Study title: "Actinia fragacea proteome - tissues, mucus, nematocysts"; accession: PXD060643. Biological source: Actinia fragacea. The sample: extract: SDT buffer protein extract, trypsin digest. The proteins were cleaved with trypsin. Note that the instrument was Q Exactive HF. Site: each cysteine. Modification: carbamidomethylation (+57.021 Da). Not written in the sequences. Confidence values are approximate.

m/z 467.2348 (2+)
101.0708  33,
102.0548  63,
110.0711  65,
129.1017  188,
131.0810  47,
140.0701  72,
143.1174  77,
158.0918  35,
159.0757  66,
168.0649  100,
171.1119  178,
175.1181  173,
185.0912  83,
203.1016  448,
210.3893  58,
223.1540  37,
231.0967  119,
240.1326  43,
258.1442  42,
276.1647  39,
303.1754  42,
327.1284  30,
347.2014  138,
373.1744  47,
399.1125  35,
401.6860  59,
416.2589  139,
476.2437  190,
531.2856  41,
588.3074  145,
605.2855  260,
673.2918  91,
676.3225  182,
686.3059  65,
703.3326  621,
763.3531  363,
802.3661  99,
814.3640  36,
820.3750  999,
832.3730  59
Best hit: IGSAEEATR, probability 0.99
Modifications: none; Error: -1.4 ppm; Protein match: Glyoxylate reductase/hydroxypyruvate reductase (LOC116287637, A0A6P8H3Z9); Neutral mass: 932.455 Da; Peptide ends: one end was not made by the enzyme; Order not fixed by the main ion series: none
Fragment annotation:
ion	m/z
y(8)	820.3750
y(7)	763.3531
y(5)	605.2855
y(4)	476.2437
y(6)	676.3225
b(2)	171.1119
y(1)	175.1181
y(3)	347.2014
y(8)-H2O	802.3661
a(2)	143.1174
int. SA	159.0757
immonium E	102.0548
y(8)-H2O(2+)	401.6860
int. SA-CO	131.0810
y(7)-H2O(2+)	373.1744
b(3)-H2O	240.1326
b(3)	258.1442
y(2)	276.1647
y(1)-NH3	158.0918